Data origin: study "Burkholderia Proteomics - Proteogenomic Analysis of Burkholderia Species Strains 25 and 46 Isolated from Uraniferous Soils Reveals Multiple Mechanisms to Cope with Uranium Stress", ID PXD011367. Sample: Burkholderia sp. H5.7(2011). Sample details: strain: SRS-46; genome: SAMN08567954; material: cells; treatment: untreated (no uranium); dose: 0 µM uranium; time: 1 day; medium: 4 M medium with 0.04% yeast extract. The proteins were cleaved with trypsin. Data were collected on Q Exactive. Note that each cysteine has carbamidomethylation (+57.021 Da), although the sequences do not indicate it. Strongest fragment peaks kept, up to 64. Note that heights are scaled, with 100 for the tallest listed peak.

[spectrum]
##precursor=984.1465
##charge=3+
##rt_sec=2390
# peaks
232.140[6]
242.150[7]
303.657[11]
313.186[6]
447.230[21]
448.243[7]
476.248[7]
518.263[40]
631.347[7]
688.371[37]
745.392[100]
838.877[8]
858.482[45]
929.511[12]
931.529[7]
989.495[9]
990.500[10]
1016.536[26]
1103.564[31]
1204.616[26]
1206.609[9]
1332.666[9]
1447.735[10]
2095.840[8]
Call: LGAAYSQANLGDGTNANGATSSAIGGIASQGR (0.99)
Mods: none
Formula: C120H196N40O47
Calculated mass: 2949.4177 Da
Bonds covered: 16 of 31
Source protein: Gram-negative porin family protein (DM43_504, A0AA89CDP4)
Measured neutral mass: 2949.418 Da
Stretches of unproven order: L1-A3, S6-L10, G11-N17, G18-A19, S29-Q30, G31-R32
What each peak is:
* 232.140 = y2+
* 242.150 = b3+
* 313.186 = b4+
* 447.230 = y4+
* 476.248 = b5+
* 518.263 = y5+
* 631.347 = y6+
* 688.371 = y7+
* 745.392 = y8+
* 858.482 = y9+
* 929.511 = y10+
* 989.495 = b10+
* 990.500 = b10+ 13C
* 1016.536 = y11+
* 1103.564 = y12+
* 1204.616 = y13+
* 1332.666 = y15+